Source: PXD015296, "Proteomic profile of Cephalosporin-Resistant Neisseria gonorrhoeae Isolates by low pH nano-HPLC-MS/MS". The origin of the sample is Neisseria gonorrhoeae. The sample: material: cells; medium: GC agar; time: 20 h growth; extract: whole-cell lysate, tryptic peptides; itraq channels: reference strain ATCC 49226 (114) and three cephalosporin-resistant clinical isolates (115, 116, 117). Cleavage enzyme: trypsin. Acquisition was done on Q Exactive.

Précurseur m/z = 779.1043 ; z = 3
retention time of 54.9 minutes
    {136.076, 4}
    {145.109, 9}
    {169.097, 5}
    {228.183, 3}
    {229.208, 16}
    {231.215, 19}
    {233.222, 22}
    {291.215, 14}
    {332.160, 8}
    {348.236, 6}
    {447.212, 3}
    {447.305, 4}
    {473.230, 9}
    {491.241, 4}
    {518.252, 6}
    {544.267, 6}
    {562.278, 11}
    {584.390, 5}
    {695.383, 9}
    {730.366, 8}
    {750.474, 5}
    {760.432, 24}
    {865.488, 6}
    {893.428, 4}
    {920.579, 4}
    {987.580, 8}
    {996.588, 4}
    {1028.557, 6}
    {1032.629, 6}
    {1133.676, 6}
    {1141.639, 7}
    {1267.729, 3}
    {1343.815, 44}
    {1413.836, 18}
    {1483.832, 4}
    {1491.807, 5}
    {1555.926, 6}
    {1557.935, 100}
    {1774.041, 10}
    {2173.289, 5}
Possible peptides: {"(itraq4)-MNTAPAYVPLTK(itraq4)PSEVGK(itraq4)": "99%"}
Modified residues: an iTRAQ 4-plex tag on the N-terminus, an iTRAQ 4-plex tag on K12 and an iTRAQ 4-plex tag on K18
Error: -3.1 ppm
Fragment ions: {"Imm-Y": 136.076, "intact tag": 145.109, "y1": 291.215, "internal-PAY": 332.160, "y2": 348.236, "y3": 447.305, "b3-H2O": 473.230, "b3": 491.241, "b4-H2O": 544.267, "b4": 562.278, "internal-PLTK(itraq4)": 584.390, "b6": 730.366, "y6": 760.432, "b7": 893.428, "y7": 1032.629, "y8": 1133.676, "y10": 1343.815, "y14": 1774.041}
Probable co-eluting peptide: (itraq4)-K(itraq4)LYGIGFAEK(itraq4) (2+), giving y5 695.383, b4 750.474, y7 865.488, b6 920.579, y8 1028.557, y9 1141.639, b9 1267.729